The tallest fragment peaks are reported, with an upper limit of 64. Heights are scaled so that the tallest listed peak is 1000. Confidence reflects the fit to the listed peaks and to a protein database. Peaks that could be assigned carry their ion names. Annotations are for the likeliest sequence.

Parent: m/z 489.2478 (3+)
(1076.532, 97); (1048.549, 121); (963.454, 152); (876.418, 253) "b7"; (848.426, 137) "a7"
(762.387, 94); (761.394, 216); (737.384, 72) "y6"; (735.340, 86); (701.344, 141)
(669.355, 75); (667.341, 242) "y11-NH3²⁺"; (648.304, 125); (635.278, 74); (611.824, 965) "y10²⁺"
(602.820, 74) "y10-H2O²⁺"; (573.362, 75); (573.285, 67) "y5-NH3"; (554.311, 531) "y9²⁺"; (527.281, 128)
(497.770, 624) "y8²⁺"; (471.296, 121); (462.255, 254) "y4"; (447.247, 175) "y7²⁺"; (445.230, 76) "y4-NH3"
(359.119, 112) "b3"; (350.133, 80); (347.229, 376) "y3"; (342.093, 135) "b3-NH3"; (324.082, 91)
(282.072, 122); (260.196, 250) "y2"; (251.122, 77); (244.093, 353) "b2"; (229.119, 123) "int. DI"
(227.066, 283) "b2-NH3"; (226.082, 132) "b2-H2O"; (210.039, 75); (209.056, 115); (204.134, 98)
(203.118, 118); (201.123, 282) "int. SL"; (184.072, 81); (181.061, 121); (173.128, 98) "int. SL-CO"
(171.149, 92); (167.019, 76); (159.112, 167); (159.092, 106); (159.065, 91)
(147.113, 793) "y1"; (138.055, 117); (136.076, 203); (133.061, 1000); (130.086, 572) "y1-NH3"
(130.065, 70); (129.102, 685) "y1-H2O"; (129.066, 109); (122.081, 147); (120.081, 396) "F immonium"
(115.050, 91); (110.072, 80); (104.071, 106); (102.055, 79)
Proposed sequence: DQDITRFQN[Deamidated]SLK
Reliability: 0.99
Could also be: none
Error: +0.5 ppm
Cleavages seen: 10 of 11
Protein: Desmoplakin (DSP, P15924)
Residues: 1553-1564
Measured neutral mass: 1464.722 Da

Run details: Sample: Homo sapiens. Sample details: method: Q Exactive, LC-MS/MS. Peptides were produced with trypsin as the protease. Spectra were acquired by HCD fragmentation.